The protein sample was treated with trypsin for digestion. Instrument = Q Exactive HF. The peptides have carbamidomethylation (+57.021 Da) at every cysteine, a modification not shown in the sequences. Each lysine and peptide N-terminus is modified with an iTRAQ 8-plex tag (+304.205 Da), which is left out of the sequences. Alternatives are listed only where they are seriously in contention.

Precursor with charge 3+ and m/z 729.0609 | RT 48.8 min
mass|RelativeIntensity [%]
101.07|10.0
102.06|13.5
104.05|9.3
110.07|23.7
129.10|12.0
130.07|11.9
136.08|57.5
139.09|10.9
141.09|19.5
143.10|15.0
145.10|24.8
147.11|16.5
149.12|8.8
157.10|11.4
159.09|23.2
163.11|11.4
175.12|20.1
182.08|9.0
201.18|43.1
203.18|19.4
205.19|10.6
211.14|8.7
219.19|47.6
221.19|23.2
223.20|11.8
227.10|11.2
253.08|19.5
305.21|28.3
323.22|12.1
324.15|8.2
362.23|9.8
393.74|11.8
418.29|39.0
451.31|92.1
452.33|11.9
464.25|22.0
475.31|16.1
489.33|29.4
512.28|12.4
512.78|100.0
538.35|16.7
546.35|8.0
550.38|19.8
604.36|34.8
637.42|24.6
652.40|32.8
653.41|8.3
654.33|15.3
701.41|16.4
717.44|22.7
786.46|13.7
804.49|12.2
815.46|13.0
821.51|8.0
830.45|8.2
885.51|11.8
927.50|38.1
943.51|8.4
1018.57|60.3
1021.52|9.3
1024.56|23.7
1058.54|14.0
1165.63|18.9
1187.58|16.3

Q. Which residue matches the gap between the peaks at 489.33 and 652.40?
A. Gap: 163.07 | Match: tyrosine (Y) | Residue mass: 163.06

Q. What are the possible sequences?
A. LAYYQDELTM[Oxidation]SVK
ID confidence: high, 99%
Other contenders: n/a

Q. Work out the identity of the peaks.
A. 451.31 y1 | 136.08 Y immonium | 418.29 b1 | 652.40 b3 | 489.33 b2 | 305.21 intact tag | 637.42 y3 | 550.38 y2 | 1187.58 b7 | 1058.54 b6 | 102.06 E immonium | 815.46 b4 | 101.07 Q immonium | 104.05 M immonium | 943.51 b5

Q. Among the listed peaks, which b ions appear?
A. b1, b2, b3, b4, b5, b6 and b7.